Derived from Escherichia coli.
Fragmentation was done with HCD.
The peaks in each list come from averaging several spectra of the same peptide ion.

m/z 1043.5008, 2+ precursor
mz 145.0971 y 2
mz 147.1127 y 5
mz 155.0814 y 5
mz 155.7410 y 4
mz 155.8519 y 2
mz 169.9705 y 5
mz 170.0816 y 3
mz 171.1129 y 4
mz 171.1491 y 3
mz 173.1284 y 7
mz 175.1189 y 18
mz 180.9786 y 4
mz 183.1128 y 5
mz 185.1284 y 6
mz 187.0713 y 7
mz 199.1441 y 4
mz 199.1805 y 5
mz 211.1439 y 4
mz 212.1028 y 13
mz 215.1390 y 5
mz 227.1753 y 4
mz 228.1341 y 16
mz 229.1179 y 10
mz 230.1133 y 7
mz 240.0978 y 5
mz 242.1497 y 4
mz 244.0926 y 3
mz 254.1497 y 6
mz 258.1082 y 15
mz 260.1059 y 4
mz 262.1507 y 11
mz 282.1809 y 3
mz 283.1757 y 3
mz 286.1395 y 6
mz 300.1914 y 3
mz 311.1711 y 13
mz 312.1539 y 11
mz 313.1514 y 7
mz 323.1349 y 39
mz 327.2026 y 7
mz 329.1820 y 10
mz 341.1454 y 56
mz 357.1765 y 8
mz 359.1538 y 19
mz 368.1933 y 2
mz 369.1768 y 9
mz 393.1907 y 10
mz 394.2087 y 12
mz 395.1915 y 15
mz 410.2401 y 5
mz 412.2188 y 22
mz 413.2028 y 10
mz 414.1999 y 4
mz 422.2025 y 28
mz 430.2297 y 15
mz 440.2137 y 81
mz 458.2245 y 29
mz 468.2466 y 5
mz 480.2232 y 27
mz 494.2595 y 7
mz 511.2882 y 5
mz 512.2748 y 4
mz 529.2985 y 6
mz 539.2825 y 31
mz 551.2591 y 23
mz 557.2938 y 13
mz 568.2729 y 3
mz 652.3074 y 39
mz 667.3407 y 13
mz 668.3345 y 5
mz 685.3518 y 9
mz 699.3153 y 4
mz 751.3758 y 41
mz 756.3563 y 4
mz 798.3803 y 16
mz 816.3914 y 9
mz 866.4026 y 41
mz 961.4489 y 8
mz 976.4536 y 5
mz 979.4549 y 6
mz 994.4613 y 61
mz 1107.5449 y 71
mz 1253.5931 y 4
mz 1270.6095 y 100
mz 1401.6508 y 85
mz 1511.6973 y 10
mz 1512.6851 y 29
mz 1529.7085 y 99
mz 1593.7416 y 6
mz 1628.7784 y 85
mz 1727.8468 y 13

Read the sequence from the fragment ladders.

Charge 2+ and m/z 1043.5008 put the neutral mass of the precursor at 2084.987 Da.

y ladder from the C-terminus, baseline water + proton = 19.018:
y1 175.1189: +156.1011 = R
y2 262.1507: +87.0318 = S
y3 393.1907: +131.0400 = M
y4 480.2232: +87.0325 = S
y5 551.2591: +71.0359 = A
y6 652.3074: +101.0483 = T
y7 751.3758: +99.0684 = V
y8 866.4026: +115.0268 = D
y9 994.4613: +128.0587 = Q
y10 1107.5449: +113.0836 = L/I
y11 1270.6095: +163.0646 = Y
y12 1401.6508: +131.0413 = M
y13 1529.7085: +128.0577 = Q
y14 1628.7784: +99.0699 = V
y15 1727.8468: +99.0684 = V
Last y ion to MH+: 358.15 = a gap that this step does not resolve

From the N-terminus, the b series, with one proton (1.007) as its origin:
b ion 187.0713: +186.0640 = a gap that may be W, or A + D, or E + G (this step gives no order)
b ion 258.1082: +71.0369 = A
b ion 359.1538: +101.0456 = T
b ion 458.2245: +99.0707 = V
b ion 557.2938: +99.0693 = V
b ion 685.3518: +128.0580 = Q
b ion 816.3914: +131.0396 = M
b ion 979.4549: +163.0635 = Y

Together the steps give <gap 186.0640>ATVVQMYLQDVTASMSR, with each open stretch written as its mass. Read L as L or I.

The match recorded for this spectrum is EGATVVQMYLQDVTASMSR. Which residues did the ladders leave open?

Gap 186.0640 -> EG (186.064)
Calculated mass 2084.987 Da; observed 2084.987 Da.

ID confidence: 99%
Assignments: 1270.61 [y11]; 1529.71 [y13]; 1401.65 [y12]; 1628.78 [y14]; 440.21 [b5-H2O]; 1107.54 [y10]; 994.46 [y9]; 341.15 [b4-H2O]; 866.40 [y8]; 751.38 [y7]; 652.31 [y6]; 539.28 [b6-H2O]; 1512.69 [y13-NH3]; 458.22 [b5]; 480.22 [y4]; 551.26 [y5]; 359.15 [b4]; 175.12 [y1]; 228.13 [int. VQ]; 798.38 [b8-H2O]; 258.11 [b3]; 430.23 [a5]; 1727.85 [y15]; 557.29 [b6]; 667.34 [b7-H2O]; 262.15 [y2]; 393.19 [y3]; 329.18 [int. GATV]; 1511.70 [y13-H2O]; 816.39 [b8]; 685.35 [b7]; 357.18 [int. LQD]; 961.45 [b9-H2O]; 327.20 [int. VVQ]; 187.07 [b2]; 230.11 [a3]; 979.45 [b9]; 529.30 [a6]; 668.33 [b7-H2O iso1]; 240.10 [b3-H2O]; 976.45 [y9-H2O]; 1253.59 [y11-NH3]; 260.11 [int. QM]; 756.36 [y13-H2O++]; 242.15 [int. LQ]; 199.14 [int. VV]; 244.09 [int. QD]; 300.19 [int. TVV]; 282.18 [int. TVV-H2O]; 171.15 [int. VV-CO]